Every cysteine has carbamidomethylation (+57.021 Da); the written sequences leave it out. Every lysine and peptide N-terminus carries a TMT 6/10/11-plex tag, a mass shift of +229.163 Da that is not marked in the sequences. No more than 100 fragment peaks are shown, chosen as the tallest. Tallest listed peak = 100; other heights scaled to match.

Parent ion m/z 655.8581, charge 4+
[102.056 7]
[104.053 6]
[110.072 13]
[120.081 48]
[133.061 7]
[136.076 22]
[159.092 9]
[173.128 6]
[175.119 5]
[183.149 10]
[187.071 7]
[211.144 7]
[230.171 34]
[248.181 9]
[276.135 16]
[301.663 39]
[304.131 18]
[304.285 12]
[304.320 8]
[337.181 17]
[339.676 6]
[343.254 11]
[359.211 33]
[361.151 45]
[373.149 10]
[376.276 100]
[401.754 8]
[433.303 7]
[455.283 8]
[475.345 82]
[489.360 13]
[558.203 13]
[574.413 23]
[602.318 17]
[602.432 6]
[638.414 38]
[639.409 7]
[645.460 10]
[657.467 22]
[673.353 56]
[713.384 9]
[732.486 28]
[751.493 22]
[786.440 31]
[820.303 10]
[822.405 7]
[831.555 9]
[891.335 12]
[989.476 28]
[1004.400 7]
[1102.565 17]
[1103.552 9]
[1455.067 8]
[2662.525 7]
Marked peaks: 376.276: y1, 475.345: y2, 574.413: y3, 645.460: y4, 732.486: y5, 831.555: y6, 455.283: b3, 602.318: b4, 673.353: b5, 786.440: b6, 183.149: int LP-CO, 187.071: int DA, 211.144: int LP, 558.203: int PSEED, 102.056: immonium E, 104.053: immonium M, 120.081: immonium F, 230.171: cleaved tag
Interpretation: GPAM[Oxidation]ALPSEEDFDALVSAVVK
Certainty: 99%
Chemical formula: C111[13C]8H192N24[15N]2O37S
Explained intensity: 49%
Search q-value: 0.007
Source protein: DNA-binding protein SMUBP-2 (Ighmbp2, Q9EQN5)
Protein positions: 865-885
Order not shown by the fragments: G1-A3, P7-L15

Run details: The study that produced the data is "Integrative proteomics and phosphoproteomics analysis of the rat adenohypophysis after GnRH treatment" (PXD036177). Sampled organism(s): Rattus norvegicus. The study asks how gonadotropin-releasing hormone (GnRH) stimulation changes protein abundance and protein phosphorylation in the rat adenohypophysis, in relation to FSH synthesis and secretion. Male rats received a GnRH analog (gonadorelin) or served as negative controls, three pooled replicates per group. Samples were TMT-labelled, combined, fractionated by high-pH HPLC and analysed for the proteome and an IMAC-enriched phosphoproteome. Sample details: material: adenohypophysis; multiplexed conditions: negative control and GnRH (gonadorelin) treated. The protein sample was treated with trypsin for digestion. MS2 spectra: HCD, acquired on Q Exactive HF.